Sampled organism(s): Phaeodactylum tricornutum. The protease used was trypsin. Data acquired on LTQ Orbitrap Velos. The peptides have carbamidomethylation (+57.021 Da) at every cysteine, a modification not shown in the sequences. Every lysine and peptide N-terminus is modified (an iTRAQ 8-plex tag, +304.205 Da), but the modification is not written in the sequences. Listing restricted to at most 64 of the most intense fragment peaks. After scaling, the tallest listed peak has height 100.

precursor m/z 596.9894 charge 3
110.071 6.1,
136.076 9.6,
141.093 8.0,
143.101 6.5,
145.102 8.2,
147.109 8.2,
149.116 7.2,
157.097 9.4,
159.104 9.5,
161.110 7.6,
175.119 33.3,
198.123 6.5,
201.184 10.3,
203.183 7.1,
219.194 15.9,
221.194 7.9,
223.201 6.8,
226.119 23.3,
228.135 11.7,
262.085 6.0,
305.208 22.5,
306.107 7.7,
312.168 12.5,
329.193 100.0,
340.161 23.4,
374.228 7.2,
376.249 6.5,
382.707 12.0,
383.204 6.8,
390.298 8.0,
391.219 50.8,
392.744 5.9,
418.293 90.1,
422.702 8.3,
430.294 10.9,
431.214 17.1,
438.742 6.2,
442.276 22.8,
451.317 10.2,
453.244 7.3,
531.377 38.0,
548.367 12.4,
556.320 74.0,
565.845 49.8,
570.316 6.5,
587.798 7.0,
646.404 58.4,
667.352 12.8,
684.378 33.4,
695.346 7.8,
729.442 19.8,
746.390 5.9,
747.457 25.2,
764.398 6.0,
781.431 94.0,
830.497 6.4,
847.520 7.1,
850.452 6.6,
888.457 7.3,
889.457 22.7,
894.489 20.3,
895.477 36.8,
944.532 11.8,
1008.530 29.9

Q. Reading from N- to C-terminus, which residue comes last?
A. R (arginine).

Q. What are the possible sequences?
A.
- IIDTM(ox)NPQNIPGR (0.99)

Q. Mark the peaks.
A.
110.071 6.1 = ?,
136.076 9.6 = ?,
141.093 8.0 = ?,
143.101 6.5 = ?,
145.102 8.2 = ?,
147.109 8.2 = ?,
149.116 7.2 = ?,
157.097 9.4 = ?,
159.104 9.5 = ?,
161.110 7.6 = ?,
175.119 33.3 = y1,
198.123 6.5 = int. PQ-CO,
201.184 10.3 = ?,
203.183 7.1 = ?,
219.194 15.9 = ?,
221.194 7.9 = ?,
223.201 6.8 = ?,
226.119 23.3 = int. PQ,
228.135 11.7 = int. NI,
262.085 6.0 = int. M(ox)N,
305.208 22.5 = ?,
306.107 7.7 = ?,
312.168 12.5 = y3-NH3,
329.193 100.0 = y3,
340.161 23.4 = int. NPQ,
374.228 7.2 = ?,
376.249 6.5 = ?,
382.707 12.0 = y7-NH3(2+),
383.204 6.8 = ?,
390.298 8.0 = a1,
391.219 50.8 = y7(2+),
392.744 5.9 = ?,
418.293 90.1 = b1,
422.702 8.3 = ?,
430.294 10.9 = ?,
431.214 17.1 = ?,
438.742 6.2 = ?,
442.276 22.8 = y4,
451.317 10.2 = ?,
453.244 7.3 = int. PQNI,
531.377 38.0 = b2,
548.367 12.4 = ?,
556.320 74.0 = y5,
565.845 49.8 = ?,
570.316 6.5 = ?,
587.798 7.0 = ?,
646.404 58.4 = b3,
667.352 12.8 = y6-NH3,
684.378 33.4 = y6,
695.346 7.8 = ?,
729.442 19.8 = b4-H2O,
746.390 5.9 = ?,
747.457 25.2 = b4,
764.398 6.0 = y7-NH3,
781.431 94.0 = y7,
830.497 6.4 = b5-CH4SO,
847.520 7.1 = ?,
850.452 6.6 = ?,
888.457 7.3 = ?,
889.457 22.7 = ?,
894.489 20.3 = b5,
895.477 36.8 = y8,
944.532 11.8 = b6-CH4SO,
1008.530 29.9 = b6